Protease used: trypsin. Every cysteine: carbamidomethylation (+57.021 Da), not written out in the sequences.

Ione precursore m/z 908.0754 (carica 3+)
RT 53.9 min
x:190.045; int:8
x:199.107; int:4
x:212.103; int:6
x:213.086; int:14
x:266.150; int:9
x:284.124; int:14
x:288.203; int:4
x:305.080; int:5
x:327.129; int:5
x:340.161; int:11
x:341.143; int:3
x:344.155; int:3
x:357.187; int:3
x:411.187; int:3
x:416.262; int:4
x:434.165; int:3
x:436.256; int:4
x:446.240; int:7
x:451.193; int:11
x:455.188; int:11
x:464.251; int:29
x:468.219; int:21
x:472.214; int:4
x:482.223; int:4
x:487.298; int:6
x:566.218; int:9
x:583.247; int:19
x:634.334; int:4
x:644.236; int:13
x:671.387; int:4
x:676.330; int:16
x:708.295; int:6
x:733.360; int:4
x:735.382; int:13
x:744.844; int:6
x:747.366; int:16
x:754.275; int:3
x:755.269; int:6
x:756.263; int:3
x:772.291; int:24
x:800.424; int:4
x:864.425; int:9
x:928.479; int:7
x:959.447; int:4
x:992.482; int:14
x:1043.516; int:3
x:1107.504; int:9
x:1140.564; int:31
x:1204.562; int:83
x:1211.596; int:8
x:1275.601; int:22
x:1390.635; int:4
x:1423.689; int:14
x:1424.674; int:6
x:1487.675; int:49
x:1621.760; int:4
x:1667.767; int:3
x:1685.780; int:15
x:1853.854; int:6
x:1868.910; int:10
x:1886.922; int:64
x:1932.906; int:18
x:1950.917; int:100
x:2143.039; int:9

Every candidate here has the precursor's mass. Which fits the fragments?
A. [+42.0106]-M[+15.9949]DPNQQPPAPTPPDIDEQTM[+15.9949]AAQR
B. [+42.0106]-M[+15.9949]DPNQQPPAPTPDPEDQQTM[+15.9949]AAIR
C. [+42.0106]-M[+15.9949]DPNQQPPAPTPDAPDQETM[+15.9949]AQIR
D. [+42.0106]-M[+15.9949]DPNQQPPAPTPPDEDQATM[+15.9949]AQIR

Candidate C. Matching the b and y ions to the spectrum gives 8 for A, 10 for B, 18 for C and 13 for D.

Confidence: 0.99
Fragment matches: 288.203 y2+ +IR | 416.262 y3+ +Q | 487.298 y4+ +A | 634.334 y5+ +M[+15.9949] | 735.382 y6+ +T | 864.425 y7+ +E | 992.482 y8+ +Q | 1107.504 y9+ +D | 1204.562 y10+ +P | 1275.601 y11+ +A | 1390.635 y12+ +D | 1487.675 y13+ +P | 1685.780 y15+ +PT | 1853.854 y17+ +PA | 1950.917 y18+ +P | 305.080 b2+ +[+42.0106]-M[+15.9949]D | 644.236 b5+ +PNQ | 772.291 b6+ +Q | 671.387 y6-CH4SO+ | 800.424 y7-CH4SO+ | 928.479 y8-CH4SO+ | 1043.516 y9-CH4SO+ | 1140.564 y10-CH4SO+ | 1211.596 y11-CH4SO+ | 1423.689 y13-CH4SO+ | 1667.767 y15-H2O+ | 1886.922 y18-CH4SO+ | 1932.906 y18-H2O+ | 2143.039 y20-CH4SO+ | 708.295 b6-CH4SO+ | 754.275 b6-H2O+ | 755.269 b6-NH3+ | 199.107 internal-PT | 212.103 internal-PN | 213.086 internal-DP | 266.150 internal-PPA | 284.124 internal-PDA | 327.129 internal-DPN | 340.161 internal-PNQ | 341.143 internal-PDQ | 411.187 internal-PTPD | 455.188 internal-DPNQ | 464.251 internal-PPAPT | 468.219 internal-PNQQ | 482.223 internal-PTPDA